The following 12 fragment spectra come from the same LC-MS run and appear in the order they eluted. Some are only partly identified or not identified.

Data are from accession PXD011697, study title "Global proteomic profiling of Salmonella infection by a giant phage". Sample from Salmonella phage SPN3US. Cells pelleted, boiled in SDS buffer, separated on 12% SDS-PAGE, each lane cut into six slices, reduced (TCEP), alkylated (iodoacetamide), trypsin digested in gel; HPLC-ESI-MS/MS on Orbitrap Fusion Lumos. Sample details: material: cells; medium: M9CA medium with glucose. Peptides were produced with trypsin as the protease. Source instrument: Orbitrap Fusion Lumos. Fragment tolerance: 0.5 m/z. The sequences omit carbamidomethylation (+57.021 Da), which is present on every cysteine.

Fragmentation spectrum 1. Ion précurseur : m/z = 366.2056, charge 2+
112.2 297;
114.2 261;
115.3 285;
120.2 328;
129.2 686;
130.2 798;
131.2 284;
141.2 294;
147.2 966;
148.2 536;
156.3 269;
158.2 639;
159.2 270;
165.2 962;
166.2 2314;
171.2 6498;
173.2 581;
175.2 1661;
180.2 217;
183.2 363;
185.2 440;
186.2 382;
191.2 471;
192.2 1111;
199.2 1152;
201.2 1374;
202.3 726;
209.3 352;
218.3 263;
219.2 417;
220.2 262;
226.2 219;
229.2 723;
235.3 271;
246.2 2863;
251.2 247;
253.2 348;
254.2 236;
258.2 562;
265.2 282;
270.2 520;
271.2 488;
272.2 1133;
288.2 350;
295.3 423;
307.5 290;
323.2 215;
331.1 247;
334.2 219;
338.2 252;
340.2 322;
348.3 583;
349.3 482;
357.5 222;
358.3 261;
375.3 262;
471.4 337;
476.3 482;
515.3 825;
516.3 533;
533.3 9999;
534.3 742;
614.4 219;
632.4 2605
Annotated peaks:
mz,ion
171.2,a(2)
175.2,y(1)
199.2,b(2)
246.2,y(2)
375.3,y(3)
476.3,y(4)
515.3,y(5)-H2O
533.3,y(5)
534.3,y(5) 13C
614.4,y(6)-H2O
632.4,y(6)
Putative peptide: VVGTEAR
Match probability: 0.98

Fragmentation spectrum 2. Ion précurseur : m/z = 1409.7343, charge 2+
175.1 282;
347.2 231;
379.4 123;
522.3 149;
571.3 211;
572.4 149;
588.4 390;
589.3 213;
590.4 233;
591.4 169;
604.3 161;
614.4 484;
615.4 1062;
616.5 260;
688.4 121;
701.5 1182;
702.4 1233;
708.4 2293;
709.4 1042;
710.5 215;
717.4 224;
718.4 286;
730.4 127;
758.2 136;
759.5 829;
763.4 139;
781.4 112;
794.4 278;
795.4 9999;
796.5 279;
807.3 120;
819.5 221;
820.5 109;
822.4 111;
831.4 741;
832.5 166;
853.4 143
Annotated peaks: none
Putative peptide: none found

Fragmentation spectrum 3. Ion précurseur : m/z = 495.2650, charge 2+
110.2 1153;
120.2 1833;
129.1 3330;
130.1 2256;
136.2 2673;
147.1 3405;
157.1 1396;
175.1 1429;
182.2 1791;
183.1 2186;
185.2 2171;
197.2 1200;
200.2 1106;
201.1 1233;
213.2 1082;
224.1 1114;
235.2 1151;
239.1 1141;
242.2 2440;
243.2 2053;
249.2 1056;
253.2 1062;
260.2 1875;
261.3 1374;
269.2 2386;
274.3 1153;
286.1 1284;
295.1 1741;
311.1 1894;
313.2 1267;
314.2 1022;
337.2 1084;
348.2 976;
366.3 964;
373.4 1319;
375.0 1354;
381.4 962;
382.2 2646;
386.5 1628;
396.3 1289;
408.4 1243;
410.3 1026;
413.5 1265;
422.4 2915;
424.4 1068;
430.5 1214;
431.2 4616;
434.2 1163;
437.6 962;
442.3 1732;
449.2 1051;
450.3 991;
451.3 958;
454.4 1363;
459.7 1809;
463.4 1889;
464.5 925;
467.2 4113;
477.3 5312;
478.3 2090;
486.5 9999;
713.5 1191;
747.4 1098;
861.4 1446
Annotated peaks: none
Putative peptide: unidentified

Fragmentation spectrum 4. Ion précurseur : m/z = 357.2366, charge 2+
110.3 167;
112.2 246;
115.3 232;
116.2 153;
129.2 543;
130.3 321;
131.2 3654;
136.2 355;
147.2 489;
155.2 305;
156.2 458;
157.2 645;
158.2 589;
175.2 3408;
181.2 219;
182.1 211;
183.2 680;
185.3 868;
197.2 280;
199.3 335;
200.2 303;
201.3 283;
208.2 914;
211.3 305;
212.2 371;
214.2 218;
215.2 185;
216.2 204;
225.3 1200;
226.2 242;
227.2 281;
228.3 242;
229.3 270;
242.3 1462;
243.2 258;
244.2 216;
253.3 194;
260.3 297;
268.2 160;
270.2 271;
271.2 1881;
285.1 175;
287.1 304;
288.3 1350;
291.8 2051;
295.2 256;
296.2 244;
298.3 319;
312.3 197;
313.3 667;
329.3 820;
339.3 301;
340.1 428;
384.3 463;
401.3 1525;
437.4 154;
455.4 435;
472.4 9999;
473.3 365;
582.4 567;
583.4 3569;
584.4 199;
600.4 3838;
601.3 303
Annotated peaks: none
Putative peptide: not identified

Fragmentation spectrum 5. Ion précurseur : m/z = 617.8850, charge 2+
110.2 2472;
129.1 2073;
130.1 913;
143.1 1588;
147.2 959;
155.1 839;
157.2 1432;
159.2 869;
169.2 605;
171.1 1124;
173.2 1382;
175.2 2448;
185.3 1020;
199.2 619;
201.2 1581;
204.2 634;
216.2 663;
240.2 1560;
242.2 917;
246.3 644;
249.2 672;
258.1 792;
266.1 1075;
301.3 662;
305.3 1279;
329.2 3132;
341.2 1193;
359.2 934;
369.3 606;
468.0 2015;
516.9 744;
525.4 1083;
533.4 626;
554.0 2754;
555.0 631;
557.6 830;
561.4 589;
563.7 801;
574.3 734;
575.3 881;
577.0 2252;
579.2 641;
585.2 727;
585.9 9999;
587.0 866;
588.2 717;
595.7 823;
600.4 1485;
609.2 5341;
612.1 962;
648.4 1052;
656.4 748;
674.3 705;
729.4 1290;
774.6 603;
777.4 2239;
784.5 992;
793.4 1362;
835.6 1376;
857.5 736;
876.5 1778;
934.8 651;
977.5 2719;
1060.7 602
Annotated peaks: none
Putative peptide: no reliable match

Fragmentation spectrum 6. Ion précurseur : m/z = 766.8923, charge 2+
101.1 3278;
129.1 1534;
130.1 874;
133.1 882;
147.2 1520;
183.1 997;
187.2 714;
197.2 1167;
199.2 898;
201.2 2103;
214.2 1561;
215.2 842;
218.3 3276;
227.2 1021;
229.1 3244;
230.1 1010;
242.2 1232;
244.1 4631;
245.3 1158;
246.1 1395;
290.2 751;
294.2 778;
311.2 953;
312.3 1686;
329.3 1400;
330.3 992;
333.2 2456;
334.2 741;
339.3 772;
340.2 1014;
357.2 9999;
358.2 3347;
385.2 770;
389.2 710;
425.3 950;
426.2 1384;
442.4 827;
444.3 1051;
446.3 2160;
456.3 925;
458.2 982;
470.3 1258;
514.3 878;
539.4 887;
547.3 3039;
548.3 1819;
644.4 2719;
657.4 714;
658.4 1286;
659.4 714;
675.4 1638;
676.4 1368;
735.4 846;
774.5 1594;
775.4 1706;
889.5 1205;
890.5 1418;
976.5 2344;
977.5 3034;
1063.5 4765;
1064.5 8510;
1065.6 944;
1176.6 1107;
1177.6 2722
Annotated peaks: none
Putative peptide: none found

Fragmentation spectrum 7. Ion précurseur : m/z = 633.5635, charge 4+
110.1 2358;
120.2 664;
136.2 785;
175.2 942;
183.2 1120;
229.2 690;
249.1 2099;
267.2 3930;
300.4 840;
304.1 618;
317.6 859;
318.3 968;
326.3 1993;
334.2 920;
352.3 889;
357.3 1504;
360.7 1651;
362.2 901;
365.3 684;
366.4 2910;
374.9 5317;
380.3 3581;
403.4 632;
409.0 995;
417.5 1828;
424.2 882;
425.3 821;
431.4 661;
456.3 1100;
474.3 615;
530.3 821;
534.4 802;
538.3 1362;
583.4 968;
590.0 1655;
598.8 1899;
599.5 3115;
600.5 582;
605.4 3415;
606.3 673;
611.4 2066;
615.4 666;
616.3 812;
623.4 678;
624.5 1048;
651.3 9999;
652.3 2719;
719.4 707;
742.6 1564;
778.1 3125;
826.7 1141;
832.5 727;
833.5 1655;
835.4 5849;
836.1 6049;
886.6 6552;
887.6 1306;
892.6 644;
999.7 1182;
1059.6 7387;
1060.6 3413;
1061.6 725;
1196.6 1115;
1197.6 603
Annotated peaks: none
Putative peptide: unassigned

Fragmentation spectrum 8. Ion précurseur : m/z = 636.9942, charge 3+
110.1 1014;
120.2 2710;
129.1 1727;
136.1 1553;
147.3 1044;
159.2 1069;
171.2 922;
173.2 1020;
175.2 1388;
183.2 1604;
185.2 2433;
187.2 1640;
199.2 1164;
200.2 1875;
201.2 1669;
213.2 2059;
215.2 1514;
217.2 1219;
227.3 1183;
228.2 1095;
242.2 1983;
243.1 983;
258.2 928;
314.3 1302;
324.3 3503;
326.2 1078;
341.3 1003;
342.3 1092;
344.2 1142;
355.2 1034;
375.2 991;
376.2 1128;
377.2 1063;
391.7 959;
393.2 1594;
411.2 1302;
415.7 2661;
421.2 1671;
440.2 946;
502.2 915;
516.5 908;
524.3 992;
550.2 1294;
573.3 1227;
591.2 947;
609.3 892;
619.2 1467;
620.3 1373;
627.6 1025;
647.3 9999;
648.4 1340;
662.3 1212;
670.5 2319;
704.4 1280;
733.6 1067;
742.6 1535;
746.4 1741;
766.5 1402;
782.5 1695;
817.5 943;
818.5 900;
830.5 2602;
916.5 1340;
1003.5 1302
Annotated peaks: none
Putative peptide: unknown

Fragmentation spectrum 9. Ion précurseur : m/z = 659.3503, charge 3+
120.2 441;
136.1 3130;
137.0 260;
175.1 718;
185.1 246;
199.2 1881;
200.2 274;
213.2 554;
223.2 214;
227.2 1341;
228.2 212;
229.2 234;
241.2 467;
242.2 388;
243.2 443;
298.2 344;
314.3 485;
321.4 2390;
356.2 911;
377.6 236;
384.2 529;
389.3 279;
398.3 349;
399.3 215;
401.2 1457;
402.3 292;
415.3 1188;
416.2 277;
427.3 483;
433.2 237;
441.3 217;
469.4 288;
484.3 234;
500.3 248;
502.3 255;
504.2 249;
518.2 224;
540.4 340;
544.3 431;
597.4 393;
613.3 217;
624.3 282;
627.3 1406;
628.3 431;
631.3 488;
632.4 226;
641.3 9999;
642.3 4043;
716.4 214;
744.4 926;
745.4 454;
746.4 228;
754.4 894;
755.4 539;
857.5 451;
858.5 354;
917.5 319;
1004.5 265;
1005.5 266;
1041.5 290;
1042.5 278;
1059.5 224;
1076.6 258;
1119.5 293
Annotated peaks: none
Putative peptide: no peptide assigned

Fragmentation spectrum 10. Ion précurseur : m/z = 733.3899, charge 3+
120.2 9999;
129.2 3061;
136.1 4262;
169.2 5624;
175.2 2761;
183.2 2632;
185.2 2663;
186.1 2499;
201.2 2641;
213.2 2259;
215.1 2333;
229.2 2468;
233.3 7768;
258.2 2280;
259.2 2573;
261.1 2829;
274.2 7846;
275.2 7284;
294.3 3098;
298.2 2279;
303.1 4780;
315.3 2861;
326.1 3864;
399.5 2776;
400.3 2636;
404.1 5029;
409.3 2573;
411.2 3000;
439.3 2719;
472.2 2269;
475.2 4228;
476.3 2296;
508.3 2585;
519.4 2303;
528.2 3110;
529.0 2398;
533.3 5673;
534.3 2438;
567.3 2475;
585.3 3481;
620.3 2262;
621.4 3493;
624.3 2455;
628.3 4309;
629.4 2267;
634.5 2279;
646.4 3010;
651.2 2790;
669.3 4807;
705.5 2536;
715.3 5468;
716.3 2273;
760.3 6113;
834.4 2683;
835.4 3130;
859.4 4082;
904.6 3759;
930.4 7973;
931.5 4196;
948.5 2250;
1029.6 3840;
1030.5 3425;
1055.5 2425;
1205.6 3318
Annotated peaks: none
Putative peptide: unassigned

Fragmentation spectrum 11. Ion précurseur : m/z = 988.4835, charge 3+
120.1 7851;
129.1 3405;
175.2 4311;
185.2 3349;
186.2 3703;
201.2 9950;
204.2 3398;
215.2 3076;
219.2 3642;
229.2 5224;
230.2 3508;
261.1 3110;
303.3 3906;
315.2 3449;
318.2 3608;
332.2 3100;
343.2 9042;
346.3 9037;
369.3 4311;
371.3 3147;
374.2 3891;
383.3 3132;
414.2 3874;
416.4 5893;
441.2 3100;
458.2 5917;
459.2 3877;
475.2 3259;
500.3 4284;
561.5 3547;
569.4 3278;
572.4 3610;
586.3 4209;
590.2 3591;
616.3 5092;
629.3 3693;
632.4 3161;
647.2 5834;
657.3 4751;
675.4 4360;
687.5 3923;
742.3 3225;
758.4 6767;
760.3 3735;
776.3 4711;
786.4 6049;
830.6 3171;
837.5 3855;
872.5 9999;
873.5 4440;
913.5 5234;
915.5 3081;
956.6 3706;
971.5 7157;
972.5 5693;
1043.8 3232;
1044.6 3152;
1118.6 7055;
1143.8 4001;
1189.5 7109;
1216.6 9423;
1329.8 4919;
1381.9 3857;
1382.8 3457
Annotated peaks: none
Putative peptide: unidentified

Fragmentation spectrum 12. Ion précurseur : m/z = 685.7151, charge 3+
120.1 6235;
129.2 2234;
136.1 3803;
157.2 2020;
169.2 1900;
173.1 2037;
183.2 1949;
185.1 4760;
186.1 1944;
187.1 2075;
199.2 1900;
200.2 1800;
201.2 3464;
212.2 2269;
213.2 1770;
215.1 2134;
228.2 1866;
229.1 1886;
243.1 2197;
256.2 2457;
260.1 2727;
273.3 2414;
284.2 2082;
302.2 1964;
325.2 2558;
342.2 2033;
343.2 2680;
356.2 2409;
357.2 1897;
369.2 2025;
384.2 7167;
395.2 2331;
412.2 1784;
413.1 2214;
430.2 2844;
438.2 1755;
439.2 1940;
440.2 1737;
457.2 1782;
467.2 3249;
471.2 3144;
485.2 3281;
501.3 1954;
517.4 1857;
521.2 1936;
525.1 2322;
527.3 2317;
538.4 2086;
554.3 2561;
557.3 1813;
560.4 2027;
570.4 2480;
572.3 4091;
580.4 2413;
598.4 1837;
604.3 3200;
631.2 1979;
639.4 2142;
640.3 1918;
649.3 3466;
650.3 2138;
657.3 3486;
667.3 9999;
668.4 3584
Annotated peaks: none
Putative peptide: unidentified